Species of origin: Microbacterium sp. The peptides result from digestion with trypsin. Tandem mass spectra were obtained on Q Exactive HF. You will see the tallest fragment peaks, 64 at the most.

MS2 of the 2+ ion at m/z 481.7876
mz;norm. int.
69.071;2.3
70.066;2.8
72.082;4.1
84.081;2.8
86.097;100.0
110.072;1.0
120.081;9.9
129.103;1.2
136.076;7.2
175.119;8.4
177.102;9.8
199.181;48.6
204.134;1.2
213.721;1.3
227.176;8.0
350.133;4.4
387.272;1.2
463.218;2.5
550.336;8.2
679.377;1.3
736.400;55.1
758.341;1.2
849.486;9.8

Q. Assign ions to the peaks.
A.
y1 +R 175.119
y3 +LV 387.272
y4 +Y 550.336
y5 +E 679.377
y6 +G 736.400
y7 +I 849.486
b2 +II 227.176
a2 199.181
GEY internal 350.133
IGEY internal 463.218
imm V 72.082
imm L/I 86.097
imm Y 136.076

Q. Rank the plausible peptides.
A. IIGEYLVR
How sure: 99%

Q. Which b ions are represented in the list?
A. b2.

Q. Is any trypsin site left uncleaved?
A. None were missed.

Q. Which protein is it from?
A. Prephenate dehydratase (pheA, A0ACD4B4W1, Microbacterium maritypicum), residues 80 to 87.